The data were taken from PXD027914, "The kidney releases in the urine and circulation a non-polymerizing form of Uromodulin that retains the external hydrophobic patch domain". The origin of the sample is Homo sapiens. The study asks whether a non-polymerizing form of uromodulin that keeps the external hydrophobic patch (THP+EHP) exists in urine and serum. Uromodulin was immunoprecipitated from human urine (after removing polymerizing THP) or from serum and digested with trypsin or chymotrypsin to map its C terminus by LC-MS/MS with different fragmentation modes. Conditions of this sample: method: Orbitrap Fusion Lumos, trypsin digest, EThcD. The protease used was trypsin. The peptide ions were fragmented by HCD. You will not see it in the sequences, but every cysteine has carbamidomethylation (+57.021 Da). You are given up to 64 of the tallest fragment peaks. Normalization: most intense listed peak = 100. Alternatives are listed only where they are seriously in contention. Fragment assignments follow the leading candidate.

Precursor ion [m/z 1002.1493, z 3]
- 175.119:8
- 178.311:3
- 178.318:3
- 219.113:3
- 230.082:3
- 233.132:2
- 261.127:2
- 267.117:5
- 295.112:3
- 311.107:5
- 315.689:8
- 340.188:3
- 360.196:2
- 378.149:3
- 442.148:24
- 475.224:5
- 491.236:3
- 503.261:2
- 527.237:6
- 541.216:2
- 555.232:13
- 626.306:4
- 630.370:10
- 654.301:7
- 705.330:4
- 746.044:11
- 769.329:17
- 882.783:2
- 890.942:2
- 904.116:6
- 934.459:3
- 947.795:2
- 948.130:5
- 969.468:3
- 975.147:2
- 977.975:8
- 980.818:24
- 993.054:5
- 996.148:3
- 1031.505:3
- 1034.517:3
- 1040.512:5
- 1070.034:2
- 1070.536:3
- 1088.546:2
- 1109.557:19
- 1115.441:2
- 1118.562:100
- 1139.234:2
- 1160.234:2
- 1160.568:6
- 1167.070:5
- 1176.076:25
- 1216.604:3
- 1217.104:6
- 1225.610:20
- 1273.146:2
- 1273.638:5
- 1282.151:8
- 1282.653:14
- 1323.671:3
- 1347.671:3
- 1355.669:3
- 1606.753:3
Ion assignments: 175.119 y1, 311.107 b2, 315.689 y5++, 378.149 b3-CH4SO, 442.148 b3, 491.236 b4-CH4SO, 503.261 y8++, 527.237 a4, 555.232 b4, 626.306 a5, 630.370 y5, 654.301 b5, 705.330 b6-CH4SO, 769.329 b6, 890.942 y16++, 934.459 y17++, 947.795 y26+++, 948.130 y26+++ isotope, 969.468 y18-NH3++, 977.975 y18++, 980.818 prec-CH4SO+++, 996.148 prec-H2O+++, 1034.517 y19++, 1070.034 y20++, 1070.536 y20++ isotope, 1109.557 y21-H2O++, 1118.562 y21++, 1160.568 b11-CH4SO, 1167.070 y22-H2O++, 1176.076 y22++, 1216.604 y23-H2O++, 1217.104 y23-NH3++, 1225.610 y23++, 1273.146 y24-H2O++, 1273.638 y24-NH3++, 1282.151 y24++, 1282.653 y24++ isotope, 1347.671 y25++
Proposed peptides: {"YM(ox)MIVDPAISSSGPAGSYRPYDEGLRR": 0.65, "YMM(ox)IVDPAISSSGPAGSYRPYDEGLRR": 0.35}
Protein: Lysosomal alpha-glucosidase (GAA, P10253); Species: Homo sapiens; Precursor neutral mass: 3003.426 Da